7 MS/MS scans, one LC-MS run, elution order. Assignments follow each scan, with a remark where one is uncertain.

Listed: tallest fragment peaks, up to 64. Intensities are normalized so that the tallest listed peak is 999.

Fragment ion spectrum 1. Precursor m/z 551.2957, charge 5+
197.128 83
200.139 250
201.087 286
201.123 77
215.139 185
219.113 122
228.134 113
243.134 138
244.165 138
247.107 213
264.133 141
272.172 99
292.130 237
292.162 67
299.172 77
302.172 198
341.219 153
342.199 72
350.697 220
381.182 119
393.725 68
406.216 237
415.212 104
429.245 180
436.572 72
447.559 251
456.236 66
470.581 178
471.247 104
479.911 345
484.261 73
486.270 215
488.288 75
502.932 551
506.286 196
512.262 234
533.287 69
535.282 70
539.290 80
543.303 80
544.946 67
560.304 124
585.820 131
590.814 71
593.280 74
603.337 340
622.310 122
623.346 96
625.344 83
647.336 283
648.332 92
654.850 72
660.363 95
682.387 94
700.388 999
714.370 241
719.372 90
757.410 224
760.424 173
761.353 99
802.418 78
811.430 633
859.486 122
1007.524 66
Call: AEEQGAPRPLH[+57.0215]PPPPPPVQPPPHPR
Confidence: 0.20
Could also be: AEE[+57.0215]QGAPRPLHPPPPPPVQPPPHPR (prob. 0.15)
Too few site-determining ions to place the modification firmly.
Interpreted peaks for the first candidate:
272.172	y2
506.286	y4
603.337	y5
302.172	y5^2
700.388	y6
350.697	y6^2
342.199	y9^3
201.087	b2
622.310	b11^2
415.212	b11^3
447.559	b12^3
719.372	b13^2
479.911	b13^3
512.262	b14^3
811.430	y7-NH3
406.216	y7-NH3^2
197.128	internal-PV
200.139	internal-VQ-CO
228.134	internal-VQ
486.270	internal-PPPPP
488.288	internal-PPPPV

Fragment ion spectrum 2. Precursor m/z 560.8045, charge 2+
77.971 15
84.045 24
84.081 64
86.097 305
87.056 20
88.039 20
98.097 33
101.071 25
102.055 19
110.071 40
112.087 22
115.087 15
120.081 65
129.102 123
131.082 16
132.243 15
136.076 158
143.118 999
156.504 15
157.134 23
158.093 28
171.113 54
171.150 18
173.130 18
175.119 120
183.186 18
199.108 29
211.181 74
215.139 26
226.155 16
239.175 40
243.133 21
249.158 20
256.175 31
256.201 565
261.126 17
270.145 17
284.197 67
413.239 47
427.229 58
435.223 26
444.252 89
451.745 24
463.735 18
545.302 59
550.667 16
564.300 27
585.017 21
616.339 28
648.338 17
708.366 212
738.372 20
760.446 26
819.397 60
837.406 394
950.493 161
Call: [+57.0215]-LLEYTPTAR
Confidence: 0.85
Formula: C50H81N13O16 | Mass error: +1.8 ppm | Intensity explained: 79% | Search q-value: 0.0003 | Source protein: Glycogen synthase kinase-3 beta (Gsk3b, Q9WV60) | Stretches of unproven order: P6-A8
Interpreted peaks:
175.119	y1
444.252	y4
545.302	y5
708.366	y6
837.406	y7
950.493	y8
171.113	b1
284.197	b2
413.239	b3
158.093	y1-NH3
427.229	y4-NH3
819.397	y7-H2O
143.118	a1
256.201	a2
199.108	internal-TP
215.139	internal-LE-CO
243.133	internal-LE
270.145	internal-PTA
84.045	imm. E-H2O
86.097	imm. L/I
102.055	imm. E
112.087	imm. R-NH3
136.076	imm. Y

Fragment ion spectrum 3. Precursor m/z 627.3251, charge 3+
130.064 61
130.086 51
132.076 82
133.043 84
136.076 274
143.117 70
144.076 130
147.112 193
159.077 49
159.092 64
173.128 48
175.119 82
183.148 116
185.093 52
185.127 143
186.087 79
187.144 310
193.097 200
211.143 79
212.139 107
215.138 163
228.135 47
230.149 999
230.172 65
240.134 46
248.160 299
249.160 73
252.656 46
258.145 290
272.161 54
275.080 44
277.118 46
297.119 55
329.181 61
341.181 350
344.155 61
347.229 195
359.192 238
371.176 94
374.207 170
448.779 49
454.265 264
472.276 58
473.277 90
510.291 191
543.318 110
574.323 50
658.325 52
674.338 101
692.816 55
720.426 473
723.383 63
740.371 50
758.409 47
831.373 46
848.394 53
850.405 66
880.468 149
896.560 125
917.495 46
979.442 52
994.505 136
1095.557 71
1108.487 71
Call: [+57.0215]-SITIANQTNC[+57.0215]PLYVTK
Confidence: 0.75
Interpreted peaks:
147.112	y1
248.160	y2
347.229	y3
510.291	y4
720.426	y6
880.468	y7
994.505	y8
1095.557	y9
258.145	b2
359.192	b3
472.276	b4
543.318	b5
130.086	y1-NH3
240.134	b2-H2O
341.181	b3-H2O
454.265	b4-H2O
230.149	a2
183.148	internal-PL-CO
185.127	internal-IA
186.087	internal-AN
187.144	internal-IT-CO
211.143	internal-PL
215.138	internal-IT
275.080	internal-NC[+57.0215]
344.155	internal-NQT
371.176	internal-C[+57.0215]PL
374.207	internal-PLY
473.277	internal-PLYV
574.323	internal-PLYVT
133.043	imm. C(cam)
136.076	imm. Y

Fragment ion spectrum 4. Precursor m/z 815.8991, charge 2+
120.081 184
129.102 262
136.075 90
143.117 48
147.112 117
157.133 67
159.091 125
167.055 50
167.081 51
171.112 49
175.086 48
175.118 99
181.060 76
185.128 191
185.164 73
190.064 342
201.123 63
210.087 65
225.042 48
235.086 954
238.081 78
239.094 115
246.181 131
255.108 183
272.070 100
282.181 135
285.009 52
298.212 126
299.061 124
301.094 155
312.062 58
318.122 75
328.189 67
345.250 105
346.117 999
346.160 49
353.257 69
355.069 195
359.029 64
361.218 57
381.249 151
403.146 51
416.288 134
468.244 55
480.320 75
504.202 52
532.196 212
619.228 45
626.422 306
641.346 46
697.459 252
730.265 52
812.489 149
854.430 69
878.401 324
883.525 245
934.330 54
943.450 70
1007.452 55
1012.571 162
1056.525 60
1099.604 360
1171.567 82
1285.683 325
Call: [+57.0215]-C[+57.0215]QWSEADAPLAVVK
Confidence: 0.75
Interpreted peaks:
147.112	y1
246.181	y2
345.250	y3
416.288	y4
626.422	y6
697.459	y7
812.489	y8
883.525	y9
1012.571	y10
1099.604	y11
1285.683	y12
346.117	b2
532.196	b3
619.228	b4
934.330	b7
129.102	y1-H2O
730.265	b5-H2O
190.064	a1
318.122	a2
504.202	a3
143.117	internal-AV-CO
157.133	internal-LA-CO
171.112	internal-AV
185.128	internal-LA
282.181	internal-APL
381.249	internal-PLAV
403.146	internal-SEAD
480.320	internal-PLAVV
159.091	imm. W

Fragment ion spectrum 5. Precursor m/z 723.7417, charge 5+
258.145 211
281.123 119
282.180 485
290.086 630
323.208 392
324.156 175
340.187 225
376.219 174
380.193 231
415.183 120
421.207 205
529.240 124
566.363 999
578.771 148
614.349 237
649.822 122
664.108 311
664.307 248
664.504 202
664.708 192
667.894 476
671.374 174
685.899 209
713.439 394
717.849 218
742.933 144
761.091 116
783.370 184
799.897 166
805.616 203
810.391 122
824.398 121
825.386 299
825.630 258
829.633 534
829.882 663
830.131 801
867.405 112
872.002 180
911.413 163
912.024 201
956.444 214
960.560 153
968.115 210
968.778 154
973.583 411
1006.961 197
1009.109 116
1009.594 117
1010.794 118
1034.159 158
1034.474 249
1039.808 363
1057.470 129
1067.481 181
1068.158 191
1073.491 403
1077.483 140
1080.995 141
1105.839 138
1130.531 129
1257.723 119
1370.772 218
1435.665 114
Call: LSVPTSEWQRGDVFTC[+57.0215]SVMHEALH[+57.0215]NHYTQK
Confidence: 0.10
Could also be: LSVPTSEWQRGDVFTC[+57.0215]SVMHEALHNH[+57.0215]YTQK (prob. 0.10); LSVPTSEWQRGDVFTC[+57.0215]SVMH[+57.0215]EALHNHYTQK (prob. 0.10); LSVPTSEWQRGDVFTC[+57.0215]SVMHE[+57.0215]ALHNHYTQK (prob. 0.05)
Too few site-determining ions to place the modification firmly.
Interpreted peaks for the first candidate:
376.219	y3
717.849	y11^2
783.370	y12^2
956.444	y15^2
1006.961	y16^2
1010.794	y24^3
1039.808	y25^3
1073.491	y26^3
1105.839	y27^3
258.145	y2-NH3
824.398	y13-NH3^2
867.405	y14-H2O^2
282.180	b3-H2O

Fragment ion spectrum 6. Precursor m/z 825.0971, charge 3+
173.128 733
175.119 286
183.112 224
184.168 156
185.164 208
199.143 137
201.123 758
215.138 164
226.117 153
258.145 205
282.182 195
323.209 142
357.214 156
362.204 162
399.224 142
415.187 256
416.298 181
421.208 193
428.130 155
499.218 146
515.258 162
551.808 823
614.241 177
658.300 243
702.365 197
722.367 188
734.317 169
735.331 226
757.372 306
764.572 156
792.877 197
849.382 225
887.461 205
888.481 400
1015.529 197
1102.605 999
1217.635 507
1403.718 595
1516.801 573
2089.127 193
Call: unknown

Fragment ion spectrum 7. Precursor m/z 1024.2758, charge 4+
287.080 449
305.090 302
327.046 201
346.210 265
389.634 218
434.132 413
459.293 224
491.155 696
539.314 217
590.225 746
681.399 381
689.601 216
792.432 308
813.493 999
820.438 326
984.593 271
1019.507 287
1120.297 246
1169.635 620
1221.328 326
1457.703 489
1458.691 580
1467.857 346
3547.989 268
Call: [+57.0215]-C[+57.0215]SEGVFLLTTTPRPVIVEPLEQLDDEDGLPEKLAQK
Confidence: 0.40
Interpreted peaks:
346.210	y3
459.293	y4
813.493	y7
1457.703	y13
1019.507	y18^2
305.090	b2
434.132	b3
491.155	b4
590.225	b5
287.080	b2-H2O
539.314	internal-PEKLA

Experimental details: The sample was sourced from Mus musculus. The study identifies proteins that interact with the m6A reader Ythdf2 in newborn (P0) mouse forebrain, and asks how m6A loss changes these interactions. Forebrain lysates from Mettl14 Nestin-Cre conditional knockout and wild-type mice were immunoprecipitated with an anti-Ythdf2 antibody or with control IgG, and the bound proteins were analysed by LC-MS/MS. Forebrain lysate co-immunoprecipitated with Ythdf2 antibody or IgG on Protein A/G Dynabeads; SDS-PAGE, in-gel reduction, alkylation and trypsin/Lys-C digestion; C18 cleanup; nanoLC (PepMap C18, 50 cm) on a Q Exactive Plus. The sample: strain: C57BL/6; material: forebrain; time: postnatal day 0; genotype: Mettl14 conditional knockout (Nestin-Cre); treatment: Ythdf2 antibody pull-down; extract: co-immunoprecipitation, in-gel digest. The digesting enzyme was trypsin. For these measurements the instrument was Q Exactive Plus and fragmentation was done by HCD.